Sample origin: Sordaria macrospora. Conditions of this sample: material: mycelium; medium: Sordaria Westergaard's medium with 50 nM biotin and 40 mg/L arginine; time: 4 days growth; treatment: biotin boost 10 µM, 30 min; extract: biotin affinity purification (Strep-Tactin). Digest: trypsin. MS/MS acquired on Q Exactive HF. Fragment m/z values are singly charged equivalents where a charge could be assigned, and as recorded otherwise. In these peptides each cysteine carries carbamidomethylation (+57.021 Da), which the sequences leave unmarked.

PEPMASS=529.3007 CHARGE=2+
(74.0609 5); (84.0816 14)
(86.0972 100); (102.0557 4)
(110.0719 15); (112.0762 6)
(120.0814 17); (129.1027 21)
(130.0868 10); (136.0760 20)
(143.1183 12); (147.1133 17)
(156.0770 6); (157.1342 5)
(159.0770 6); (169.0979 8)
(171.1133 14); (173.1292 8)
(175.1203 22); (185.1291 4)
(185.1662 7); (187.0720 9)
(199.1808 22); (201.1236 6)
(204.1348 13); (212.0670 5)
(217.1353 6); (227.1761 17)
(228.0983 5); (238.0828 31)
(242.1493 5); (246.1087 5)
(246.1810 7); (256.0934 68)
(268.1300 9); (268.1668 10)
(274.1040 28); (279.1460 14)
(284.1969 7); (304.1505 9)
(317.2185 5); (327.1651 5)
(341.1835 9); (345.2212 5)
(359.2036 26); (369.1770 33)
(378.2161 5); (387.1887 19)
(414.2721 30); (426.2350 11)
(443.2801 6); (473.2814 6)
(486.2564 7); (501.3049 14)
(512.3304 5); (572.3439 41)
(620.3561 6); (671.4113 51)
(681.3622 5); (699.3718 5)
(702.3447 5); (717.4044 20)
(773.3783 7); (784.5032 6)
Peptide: [+27.9949]-GTSLVASPAVK
Match probability: 70%
Lower-ranked matches: GTS[+27.9949]LVASPAVK (prob. 10%); GT[+27.9949]SLVASPAVK (prob. 5%)
Protein match: Small ribosomal subunit protein uS5 (SMACR_07419, A0A8S8ZMB3); Position in protein: 185-195
Fragment assignments, assuming the first: 74.06 [Imm-T], 84.08 [Imm-K-NH3], 86.10 [Imm-L/I], 129.10 [y1-H2O], 130.09 [y1-NH3], 143.12 [int. VA-CO], 147.11 [y1], 159.08 [a2], 169.10 [int. PA], 171.11 [int. VA], 173.13 [int. SL-CO], 187.07 [b2], 201.12 [int. SL], 242.15 [y5-H2O++], 246.11 [a3], 246.18 [y2], 256.09 [b3-H2O], 268.17 [int. PAV], 274.10 [b3], 284.20 [int. LVA], 317.22 [y3], 327.17 [int. ASPA], 369.18 [b4-H2O], 387.19 [b4], 414.27 [y4], 486.26 [b5], 501.30 [y5], 572.34 [y6], 671.41 [y7]